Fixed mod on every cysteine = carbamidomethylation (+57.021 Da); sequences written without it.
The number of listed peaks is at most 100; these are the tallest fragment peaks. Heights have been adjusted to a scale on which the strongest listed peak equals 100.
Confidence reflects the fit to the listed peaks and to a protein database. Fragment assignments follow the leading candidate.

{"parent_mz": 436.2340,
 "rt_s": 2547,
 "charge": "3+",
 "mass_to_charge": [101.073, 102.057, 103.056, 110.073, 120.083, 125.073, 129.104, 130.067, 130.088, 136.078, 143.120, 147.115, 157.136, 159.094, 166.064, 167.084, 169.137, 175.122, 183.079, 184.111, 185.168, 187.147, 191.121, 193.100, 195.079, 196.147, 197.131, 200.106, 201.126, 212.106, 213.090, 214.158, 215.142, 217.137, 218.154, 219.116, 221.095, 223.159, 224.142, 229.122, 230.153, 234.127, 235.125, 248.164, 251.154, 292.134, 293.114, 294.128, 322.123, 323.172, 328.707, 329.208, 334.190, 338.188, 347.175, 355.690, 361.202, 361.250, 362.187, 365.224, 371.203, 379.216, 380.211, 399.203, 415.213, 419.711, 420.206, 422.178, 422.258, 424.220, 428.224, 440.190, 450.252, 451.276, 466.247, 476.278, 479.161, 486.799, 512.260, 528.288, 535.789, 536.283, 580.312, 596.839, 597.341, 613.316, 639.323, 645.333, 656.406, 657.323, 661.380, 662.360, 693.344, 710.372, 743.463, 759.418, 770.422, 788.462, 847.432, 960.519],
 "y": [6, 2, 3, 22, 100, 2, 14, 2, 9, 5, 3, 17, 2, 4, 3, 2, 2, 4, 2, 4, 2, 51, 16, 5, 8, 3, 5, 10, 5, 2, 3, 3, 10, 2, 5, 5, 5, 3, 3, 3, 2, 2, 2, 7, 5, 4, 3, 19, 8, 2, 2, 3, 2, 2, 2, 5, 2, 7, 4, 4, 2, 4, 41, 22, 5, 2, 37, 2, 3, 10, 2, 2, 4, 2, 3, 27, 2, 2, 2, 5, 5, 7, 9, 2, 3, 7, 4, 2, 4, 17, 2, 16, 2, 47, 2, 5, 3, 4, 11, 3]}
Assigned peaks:
m/z 101.073: Q immonium
m/z 110.073: H immonium
m/z 120.083: F immonium
m/z 136.078: Y immonium
m/z 175.122: y1
m/z 191.121: a2
m/z 219.116: b2
m/z 338.188: y2
m/z 347.175: b3
m/z 355.690: y5^2+
m/z 379.216: int. QIH
m/z 424.220: y6^2+
m/z 450.252: int. AQIH
m/z 466.247: y3
m/z 536.283: y8-17^2+
m/z 580.312: y9^2+
m/z 613.316: y4
m/z 693.344: y5-17
m/z 710.372: y5
m/z 847.432: y6
m/z 960.519: y7
Best candidate: FAQIHPFQYR (confidence 0.99)
Theoretical neutral mass: 1305.6618 Da; Share of listed intensity explained: 35%; Bond coverage: 9 of 9; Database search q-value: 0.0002; From protein: Transcription-repair-coupling factor (mfd, A0AAW8R9C1); Residues: 374-383; Neutral mass: 1305.680 Da
Probably co-isolated: NPWDLTK, charge 2, m/z 437.23; its peaks: y1 147.115, b2 212.106, y2 248.164, y3 361.250, y4 476.278, y5 662.360, y6 759.418

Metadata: The sample: material: bacterial cells; medium: meat simulation medium; time: exponential growth phase. The digesting enzyme was trypsin. Spectra from Q Exactive HF-X, fragmentation method HCD.